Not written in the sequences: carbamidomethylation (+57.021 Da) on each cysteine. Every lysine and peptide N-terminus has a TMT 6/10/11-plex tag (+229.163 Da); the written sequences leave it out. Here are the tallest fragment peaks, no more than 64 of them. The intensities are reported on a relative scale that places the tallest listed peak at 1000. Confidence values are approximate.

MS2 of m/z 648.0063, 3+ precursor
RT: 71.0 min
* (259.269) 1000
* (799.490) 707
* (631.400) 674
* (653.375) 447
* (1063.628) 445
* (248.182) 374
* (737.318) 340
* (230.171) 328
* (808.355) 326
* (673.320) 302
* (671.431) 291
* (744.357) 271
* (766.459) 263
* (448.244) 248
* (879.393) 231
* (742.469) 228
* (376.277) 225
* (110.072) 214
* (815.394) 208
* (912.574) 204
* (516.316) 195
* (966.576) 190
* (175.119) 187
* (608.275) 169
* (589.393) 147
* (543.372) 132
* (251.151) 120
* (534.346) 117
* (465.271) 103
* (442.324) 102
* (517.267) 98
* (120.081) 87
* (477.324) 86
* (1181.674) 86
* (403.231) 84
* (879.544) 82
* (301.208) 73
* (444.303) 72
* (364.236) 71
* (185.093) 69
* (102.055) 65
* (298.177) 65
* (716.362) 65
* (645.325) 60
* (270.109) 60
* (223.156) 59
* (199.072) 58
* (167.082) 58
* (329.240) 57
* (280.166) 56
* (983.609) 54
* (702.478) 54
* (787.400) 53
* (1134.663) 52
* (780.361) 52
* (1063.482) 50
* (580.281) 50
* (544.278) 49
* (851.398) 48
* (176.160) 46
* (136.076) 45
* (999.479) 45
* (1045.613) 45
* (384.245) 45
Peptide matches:
#1 AM(ox)CEAAPSIIHLLDR | 99%
Formula: C80[13C]4H141N22[15N]O25S2; Calculated monoisotopic mass: 1941.0015 Da; Precursor error: -2.3 ppm; Cleavages seen: 13 of 14; Observed mass: 1940.997 Da; Stretches of unproven order: L13-D14
Annotation: 653.375 [y5] | 1063.628 [y9] | 737.318 [b4] | 230.171 [intact tag] | 808.355 [b5] | 673.320 [b4-CH4SO] | 744.357 [b5-CH4SO] | 766.459 [y6] | 448.244 [b2] | 879.393 [b6] | 110.072 [immonium H] | 815.394 [b6-CH4SO] | 516.316 [y4] | 966.576 [y8] | 175.119 [y1] | 608.275 [b3] | 403.231 [y3] | 879.544 [y7] | 301.208 [b1] | 364.236 [internal IIH] | 102.055 [immonium E] | 298.177 [internal PSI] | 280.166 [internal PSI-H2O] | 1134.663 [y10] | 780.361 [a5] | 1063.482 [b8] | 580.281 [a3] | 544.278 [b3-CH4SO] | 851.398 [a6] | 999.479 [b8-CH4SO] | 1045.613 [y9-H2O] | 384.245 [b2-CH4SO]
Likely co-fragmented peptide: TLVQAGLAESLPGTK (3+), giving 376.277 [y1] | 444.303 [b2] | 477.324 [y2] | 534.346 [y3] | 543.372 [b3] | 631.400 [y4] | 671.431 [b4] | 742.469 [b5] | 799.490 [b6] | 912.574 [b7] | 983.609 [b8]

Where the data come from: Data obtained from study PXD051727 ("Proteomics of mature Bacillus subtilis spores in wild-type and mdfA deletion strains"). Sample source (organism): Bacillus subtilis PY79. Experimental condition: strain: PY79; material: mature spores; extract: high pH reversed-phase peptide fraction; fraction: 6. Protease: trypsin. Spectra from Orbitrap Fusion.